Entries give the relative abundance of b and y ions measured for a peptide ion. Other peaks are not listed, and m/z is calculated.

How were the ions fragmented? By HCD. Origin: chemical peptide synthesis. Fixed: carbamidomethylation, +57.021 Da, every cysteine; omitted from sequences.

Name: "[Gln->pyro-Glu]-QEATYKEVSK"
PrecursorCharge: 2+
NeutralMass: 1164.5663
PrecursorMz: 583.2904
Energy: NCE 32
mz_array: [147.1128, 234.1448, 241.0819, 312.1190, 333.2133, 377.2107, 413.1667, 417.1874, 427.7346, 462.2558, 463.2531, 510.2376, 527.7744, 576.2300, 590.3508, 704.3250, 753.4141, 833.3676, 854.4618, 925.4989, 932.4360, 1019.4680]
intensity_array: [0.640, 1.000, 0.230, 0.330, 0.370, 0.150, 0.670, 0.010, 0.580, 0.460, 0.660, 0.020, 0.040, 0.110, 0.790, 0.030, 0.670, 0.440, 0.260, 0.090, 0.260, 0.080]
ion: ["y1", "y2", "b2", "b3", "y3", "y6^2+", "b4", "b7^2+", "y7^2+", "y4", "y8^2+", "b9^2+", "y9^2+", "b5", "y5", "b6", "y6", "b7", "y7", "y8", "b8", "b9"]

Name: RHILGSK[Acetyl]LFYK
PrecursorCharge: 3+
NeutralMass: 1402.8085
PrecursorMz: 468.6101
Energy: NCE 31
mz_array: [147.1128, 147.5873, 204.1293, 260.6714, 289.1821, 294.1673, 310.1761, 332.6981, 407.2514, 417.7509, 457.2445, 474.2929, 520.3354, 570.3286, 577.3569, 664.3889, 740.4341, 827.4662, 834.4944, 884.4876, 947.5785, 997.5717]
intensity_array: [0.160, 0.080, 0.160, 0.050, 0.020, 0.870, 0.250, 0.010, 1.000, 0.130, 0.270, 0.050, 0.090, 0.230, 0.110, 0.060, 0.110, 0.110, 0.150, 0.660, 0.060, 0.120]
ion: ["y1", "b2^2+", "b3^2+", "b4^2+", "b5^2+", "b2", "y2", "b6^2+", "b3", "b7^2+", "y3", "b8^2+", "b4", "y4", "b5", "b6", "y5", "y6", "b7", "y7", "b8", "y8"]

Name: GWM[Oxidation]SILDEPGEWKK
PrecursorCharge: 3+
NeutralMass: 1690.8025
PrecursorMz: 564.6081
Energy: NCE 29
mz_array: [147.1128, 244.1080, 275.2078, 372.7056, 391.1435, 437.2269, 461.2871, 478.1755, 494.7404, 551.2824, 590.3297, 591.2595, 607.8244, 647.3511, 651.3405, 704.3436, 724.8582, 744.4039, 819.3705, 873.4465, 988.4734, 1101.5575, 1214.6416, 1301.6736]
intensity_array: [0.160, 0.810, 0.090, 0.600, 0.190, 0.040, 0.150, 0.050, 0.060, 0.400, 0.030, 0.040, 0.110, 0.180, 0.490, 0.020, 0.840, 1.000, 0.010, 0.250, 0.520, 0.480, 0.070, 0.010]
ion: ["y1", "b2", "y2", "y6^2+", "b3", "y7^2+", "y3", "b4", "y8^2+", "y9^2+", "y4", "b5", "y10^2+", "y5", "y11^2+", "b6", "y12^2+", "y6", "b7", "y7", "y8", "y9", "y10", "y11"]

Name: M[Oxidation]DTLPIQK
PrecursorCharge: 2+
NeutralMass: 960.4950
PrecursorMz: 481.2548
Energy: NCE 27
mz_array: [147.1128, 243.1577, 263.0696, 275.1714, 364.1173, 388.2554, 477.2014, 485.3082, 574.2542, 598.3923, 687.3382, 699.4399, 814.4669]
intensity_array: [0.180, 0.060, 0.460, 0.150, 0.190, 0.040, 0.060, 1.000, 0.020, 0.250, 0.020, 0.340, 0.190]
ion: ["y1", "y4^2+", "b2", "y2", "b3", "y3", "b4", "y4", "b5", "y5", "b6", "y6", "y7"]

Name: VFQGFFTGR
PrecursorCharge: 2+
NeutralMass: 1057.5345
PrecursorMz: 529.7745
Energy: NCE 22
mz_array: [175.1190, 232.1404, 247.1441, 333.1881, 375.2027, 406.7061, 432.2242, 480.2403, 579.2925, 627.3250, 684.3464, 726.3610, 812.4050, 959.4734]
intensity_array: [0.010, 0.070, 0.620, 0.120, 0.360, 0.770, 0.080, 0.650, 0.070, 0.170, 1.000, 0.020, 0.960, 0.080]
ion: ["y1", "y2", "b2", "y3", "b3", "y7^2+", "b4", "y8^2+", "b5", "y5", "y6", "b6", "y7", "y8"]

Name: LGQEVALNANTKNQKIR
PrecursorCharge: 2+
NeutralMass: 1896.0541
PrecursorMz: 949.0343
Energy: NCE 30
mz_array: [171.1128, 175.1190, 288.2030, 299.1714, 416.2980, 428.2140, 527.2824, 544.3566, 593.8362, 598.3195, 650.3782, 658.3995, 685.8968, 711.4036, 735.4310, 786.4944, 799.9523, 825.4465, 861.9785, 863.9816, 887.5421, 892.4923, 896.4836, 1001.5851, 1010.5266, 1072.6222, 1186.6650, 1239.6692, 1299.7491, 1370.7863, 1469.8547, 1481.7706, 1598.8973, 1609.8656, 1722.9497]
intensity_array: [0.056, 0.347, 0.153, 0.389, 0.125, 0.583, 0.236, 0.111, 0.069, 0.361, 0.153, 0.264, 0.389, 0.139, 0.333, 0.153, 0.250, 0.056, 0.014, 0.194, 0.208, 0.264, 0.083, 0.403, 0.014, 0.528, 1.000, 0.028, 0.639, 0.875, 0.194, 0.028, 0.069, 0.028, 0.042]
ion: ["b2", "y1", "y2", "b3", "y3", "b4", "b5", "y4", "y10^2+", "b6", "y11^2+", "y5", "y12^2+", "b7", "y13^2+", "y6", "y14^2+", "b8", "b16^2+", "y15^2+", "y7", "y16^2+", "b9", "y8", "b10", "y9", "y10", "b12", "y11", "y12", "y13", "b14", "y14", "b15", "b16"]

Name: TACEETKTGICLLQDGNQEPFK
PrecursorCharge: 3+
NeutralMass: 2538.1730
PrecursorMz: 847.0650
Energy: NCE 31
mz_array: [147.1128, 173.0921, 294.1812, 333.1227, 391.2340, 462.1653, 520.2766, 531.7462, 591.2079, 626.2708, 648.3351, 682.8129, 692.2556, 724.8456, 762.3781, 803.3842, 819.3995, 921.3982, 924.4697, 934.4265, 974.9935, 978.4197, 1039.5148, 1062.4851, 1091.5038, 1104.0361, 1175.5691, 1184.0514, 1251.5344, 1288.6532, 1364.6184, 1448.6838, 1477.7025]
intensity_array: [0.220, 0.320, 0.140, 0.190, 1.000, 0.070, 0.130, 0.070, 0.100, 0.160, 0.050, 0.070, 0.100, 0.040, 0.140, 0.060, 0.580, 0.040, 0.050, 0.770, 0.100, 0.130, 0.080, 0.680, 0.200, 0.070, 0.420, 0.100, 0.110, 0.140, 0.090, 0.090, 0.060]
ion: ["y1", "b2", "y2", "b3", "y3", "b4", "y4", "y9^2+", "b5", "b11^2+", "y5", "b12^2+", "b6", "y12^2+", "y6", "b14^2+", "y7", "b8", "y16^2+", "y8", "y17^2+", "b9", "y18^2+", "y9", "b10", "y19^2+", "y10", "y20^2+", "b11", "y11", "b12", "y12", "b13"]

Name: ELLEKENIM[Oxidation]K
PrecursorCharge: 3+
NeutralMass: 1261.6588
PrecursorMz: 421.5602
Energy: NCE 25
mz_array: [147.1128, 243.1339, 294.1482, 371.7027, 389.7100, 407.2323, 454.2313, 510.7733, 521.2752, 567.3154, 650.3178, 778.4128, 907.4553]
intensity_array: [0.070, 0.160, 0.110, 0.010, 0.440, 0.060, 0.600, 1.000, 0.080, 0.040, 0.100, 0.070, 0.020]
ion: ["y1", "b2", "y2", "b6^2+", "y6^2+", "y3", "y7^2+", "y8^2+", "y4", "y9^2+", "y5", "y6", "y7"]

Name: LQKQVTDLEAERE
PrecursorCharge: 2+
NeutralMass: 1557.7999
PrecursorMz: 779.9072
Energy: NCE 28
mz_array: [242.1499, 304.1616, 370.2449, 433.2041, 498.3035, 504.2412, 595.2884, 597.3719, 633.2839, 659.3359, 698.4196, 706.3806, 723.3652, 746.3679, 813.4465, 861.3948, 926.5306, 962.4425, 1055.5731, 1061.5110, 1189.5696, 1317.6644]
intensity_array: [0.500, 0.070, 0.110, 0.040, 0.260, 0.120, 0.010, 0.160, 0.090, 1.000, 0.030, 0.060, 0.110, 0.190, 0.060, 0.120, 0.020, 0.400, 0.020, 0.340, 0.360, 0.220]
ion: ["b2", "y2", "b3", "y3", "b4", "y4", "y10^2+", "b5", "y5", "y11^2+", "b6", "b12^2+", "y12^2+", "y6", "b7", "y7", "b8", "y8", "b9", "y9", "y10", "y11"]